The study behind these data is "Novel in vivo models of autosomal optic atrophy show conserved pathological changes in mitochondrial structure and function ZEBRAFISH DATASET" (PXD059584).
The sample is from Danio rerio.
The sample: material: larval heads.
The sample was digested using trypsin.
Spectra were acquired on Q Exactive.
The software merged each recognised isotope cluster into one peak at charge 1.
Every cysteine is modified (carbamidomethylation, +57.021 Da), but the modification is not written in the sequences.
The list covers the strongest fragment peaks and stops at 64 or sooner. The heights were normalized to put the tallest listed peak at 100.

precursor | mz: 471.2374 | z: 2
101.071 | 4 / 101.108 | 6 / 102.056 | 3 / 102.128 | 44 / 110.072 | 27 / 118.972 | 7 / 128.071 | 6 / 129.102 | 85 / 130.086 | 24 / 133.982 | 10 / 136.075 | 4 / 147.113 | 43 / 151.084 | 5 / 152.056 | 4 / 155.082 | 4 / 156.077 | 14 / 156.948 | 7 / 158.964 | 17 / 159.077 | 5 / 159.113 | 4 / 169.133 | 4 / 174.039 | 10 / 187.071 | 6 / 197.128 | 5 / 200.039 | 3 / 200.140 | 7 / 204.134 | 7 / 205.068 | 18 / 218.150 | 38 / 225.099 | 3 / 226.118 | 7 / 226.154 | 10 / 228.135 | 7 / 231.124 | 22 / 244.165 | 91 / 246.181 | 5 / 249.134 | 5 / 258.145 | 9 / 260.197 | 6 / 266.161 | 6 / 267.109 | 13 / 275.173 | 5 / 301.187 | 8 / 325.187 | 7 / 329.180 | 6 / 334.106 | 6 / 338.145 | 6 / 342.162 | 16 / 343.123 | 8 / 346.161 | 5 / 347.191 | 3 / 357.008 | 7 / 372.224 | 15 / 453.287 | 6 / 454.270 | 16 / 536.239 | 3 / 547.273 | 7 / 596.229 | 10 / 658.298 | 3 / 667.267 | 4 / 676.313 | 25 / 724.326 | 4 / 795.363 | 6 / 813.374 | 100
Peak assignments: 813.374: y7, 129.102: y1-H2O, 147.113: y1, 218.150: y2, 110.072: imm(H), 676.313: y6, 130.086: y1-NH3, 547.273: y5, 200.140: y2-H2O, 338.145: internal-HEA, 795.363: b7, 329.180: y3-H2O, 101.108: a1, 266.161: b2, 249.134: b2-NH3, 724.326: b6, 658.298: y6-H2O, 347.191: y3, 102.056: imm(E)
Interpretation: KHEAEEAK, 99%
Intensity explained: 46% | Bond coverage: 6 of 7 | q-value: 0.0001 | Protein: Proteasome subunit alpha type (psma4, Q7ZV77) | Protein positions: 239-246 | Species: Danio rerio | Neutral mass: 940.460 Da | Stretches of unproven order: A4-E5